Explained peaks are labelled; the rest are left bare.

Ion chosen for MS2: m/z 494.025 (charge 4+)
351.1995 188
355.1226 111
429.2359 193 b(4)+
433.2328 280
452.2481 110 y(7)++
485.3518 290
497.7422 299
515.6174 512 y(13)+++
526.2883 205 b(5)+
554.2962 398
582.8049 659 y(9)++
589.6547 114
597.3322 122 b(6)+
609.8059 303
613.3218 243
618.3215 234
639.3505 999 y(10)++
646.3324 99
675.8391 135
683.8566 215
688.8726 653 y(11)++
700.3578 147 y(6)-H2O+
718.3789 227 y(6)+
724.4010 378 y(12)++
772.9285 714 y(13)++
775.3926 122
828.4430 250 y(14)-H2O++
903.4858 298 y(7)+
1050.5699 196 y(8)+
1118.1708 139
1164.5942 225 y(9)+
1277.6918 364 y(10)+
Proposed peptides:
  ISVEPAVLNFK(+57.02)EANEKK (50%)
  ISVEPAVLNFKEANEK(+57.02)K (15%)
Too few site-determining ions to place the modification firmly.

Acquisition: Sample origin: Arabidopsis thaliana. The sample: material: rosette leaf, StrepTactin affinity eluate. Proteins were cut into peptides with trypsin. Acquisition was done on Q Exactive.